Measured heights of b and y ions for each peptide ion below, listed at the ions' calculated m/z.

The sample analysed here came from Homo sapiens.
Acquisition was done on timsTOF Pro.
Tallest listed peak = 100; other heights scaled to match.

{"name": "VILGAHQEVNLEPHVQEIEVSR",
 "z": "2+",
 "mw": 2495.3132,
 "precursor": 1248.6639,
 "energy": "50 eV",
 "peaks": [[490.262, 81.1, "y4"], [603.346, 100.0, "y5"], [719.420, 93.7, "b7"], [860.447, 63.1, "y7"], [947.531, 58.9, "b9"], [1193.627, 11.6, "y10"], [1322.670, 63.1, "y11"]]}

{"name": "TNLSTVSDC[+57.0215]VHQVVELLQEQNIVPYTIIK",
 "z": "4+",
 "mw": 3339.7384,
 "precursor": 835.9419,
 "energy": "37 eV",
 "peaks": [[216.098, 34.1, "b2"], [329.182, 72.2, "b3"], [367.726, 62.4, "y6 2+"], [517.262, 14.8, "b5"], [594.853, 44.8, "y10 2+"], [607.777, 100.0, "b11 2+"], [616.330, 29.6, "b6"], [671.806, 73.1, "b12 2+"], [703.362, 61.0, "b7"], [721.341, 32.3, "b13 2+"], [723.404, 30.9, "y12 2+"], [734.445, 83.0, "y6"], [779.946, 34.5, "y13 2+"], [833.513, 30.5, "y7"], [835.396, 52.9, "b15 2+"], [836.488, 23.3, "y14 2+"], [891.938, 71.7, "b16 2+"], [946.597, 4.9, "y8"], [948.480, 30.5, "b17 2+"], [1060.640, 30.9, "y9"], [1077.031, 33.2, "b19 2+"], [1188.699, 8.5, "y10"], [1214.547, 17.0, "b11"], [1304.158, 37.2, "b23 2+"], [1317.741, 39.9, "y11"], [1669.785, 18.8, "b15"]]}

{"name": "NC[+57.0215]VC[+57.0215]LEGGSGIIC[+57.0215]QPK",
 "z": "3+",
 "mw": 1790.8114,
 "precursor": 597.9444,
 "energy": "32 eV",
 "peaks": [[244.166, 62.4, "y2"], [275.081, 57.3, "b2"], [372.224, 29.8, "y3"], [374.149, 44.5, "b3"], [532.255, 100.0, "y4"], [534.180, 46.3, "b4"], [645.339, 77.1, "y5"], [647.264, 41.3, "b5"], [758.423, 44.0, "y6"], [776.307, 38.5, "b6"], [815.444, 39.5, "y7"], [902.476, 30.7, "y8"], [1016.519, 26.6, "y10"]]}

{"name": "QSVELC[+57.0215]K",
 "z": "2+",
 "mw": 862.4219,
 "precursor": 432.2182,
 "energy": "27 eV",
 "peaks": [[307.143, 45.3, "y2"], [420.228, 19.8, "y3"], [444.209, 38.2, "b4"], [549.270, 39.3, "y4"], [557.293, 26.6, "b5"], [648.339, 100.0, "y5"], [717.324, 26.2, "b6"], [735.371, 70.4, "y6"]]}

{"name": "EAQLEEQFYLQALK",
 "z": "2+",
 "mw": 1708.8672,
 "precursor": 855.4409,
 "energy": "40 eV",
 "peaks": [[329.146, 69.2, "b3"], [331.234, 100.0, "y3"], [442.230, 59.8, "b4"], [459.293, 68.4, "y4"], [571.272, 53.9, "b5"], [572.377, 61.5, "y5"], [700.315, 45.3, "b6"], [735.440, 90.6, "y6"], [1010.567, 46.1, "y8"], [1139.609, 87.2, "y9"], [1251.589, 17.9, "b10"], [1268.652, 46.1, "y10"], [1381.736, 41.0, "y11"]]}

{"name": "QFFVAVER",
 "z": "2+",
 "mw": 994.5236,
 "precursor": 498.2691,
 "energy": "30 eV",
 "peaks": [[304.162, 53.6, "y2"], [403.230, 28.9, "y3"], [423.203, 34.6, "b3"], [474.267, 89.1, "y4"], [573.336, 75.8, "y5"], [720.404, 100.0, "y6"], [867.472, 38.4, "y7"]]}

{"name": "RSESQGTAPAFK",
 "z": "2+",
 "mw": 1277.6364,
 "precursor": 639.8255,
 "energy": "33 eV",
 "peaks": [[294.181, 46.6, "y2"], [460.215, 31.5, "b4"], [462.271, 86.4, "y4"], [533.308, 52.4, "y5"], [634.356, 44.2, "y6"], [645.295, 60.7, "b6"], [691.377, 36.9, "y7"], [746.343, 45.6, "b7"], [817.380, 100.0, "b8"], [819.436, 28.1, "y8"], [985.470, 61.7, "b10"], [1035.510, 35.9, "y10"], [1132.538, 49.0, "b11"]]}